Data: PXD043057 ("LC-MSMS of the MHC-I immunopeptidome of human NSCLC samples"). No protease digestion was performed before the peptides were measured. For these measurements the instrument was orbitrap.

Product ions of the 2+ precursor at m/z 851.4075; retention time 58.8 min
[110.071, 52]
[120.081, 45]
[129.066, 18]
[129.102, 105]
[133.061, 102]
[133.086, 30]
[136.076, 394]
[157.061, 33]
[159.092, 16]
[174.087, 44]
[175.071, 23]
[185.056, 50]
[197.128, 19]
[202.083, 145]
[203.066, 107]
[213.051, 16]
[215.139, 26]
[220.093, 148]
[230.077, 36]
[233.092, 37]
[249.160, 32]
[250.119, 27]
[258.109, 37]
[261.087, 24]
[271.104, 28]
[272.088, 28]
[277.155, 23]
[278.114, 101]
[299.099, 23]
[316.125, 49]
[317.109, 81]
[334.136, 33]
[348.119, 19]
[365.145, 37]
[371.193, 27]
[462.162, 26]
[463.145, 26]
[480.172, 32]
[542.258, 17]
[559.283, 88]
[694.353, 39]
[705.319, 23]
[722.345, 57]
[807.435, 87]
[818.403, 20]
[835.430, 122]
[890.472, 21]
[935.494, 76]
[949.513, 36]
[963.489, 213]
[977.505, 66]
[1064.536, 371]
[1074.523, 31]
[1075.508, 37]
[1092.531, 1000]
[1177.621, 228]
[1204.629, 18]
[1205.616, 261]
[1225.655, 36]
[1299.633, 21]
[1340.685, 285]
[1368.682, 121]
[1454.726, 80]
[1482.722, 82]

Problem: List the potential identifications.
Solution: {"DSSIRYLQEIYNSN": "99%"}

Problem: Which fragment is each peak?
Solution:
133.061 y1
136.076 immonium Y
175.071 a2
185.056 b2-H2O
202.083 y2-H2O
203.066 b2
220.093 y2
249.160 internal-YL-CO
250.119 internal-YN-CO
258.109 internal-QE
272.088 b3-H2O
277.155 internal-YL
278.114 internal-YN
316.125 y3-H2O
317.109 y3-NH3
334.136 y3
365.145 internal-YNS
371.193 internal-LQE
480.172 y4-NH3
542.258 b5-NH3
559.283 b5
694.353 a6
705.319 b6-NH3
722.345 b6
807.435 a7
818.403 b7-NH3
835.430 b7
935.494 a8
963.489 b8
1064.536 a9
1074.523 b9-H2O
1075.508 b9-NH3
1092.531 b9
1177.621 a10
1205.616 b10
1299.633 y10
1340.685 a11
1368.682 b11
1454.726 a12
1482.722 b12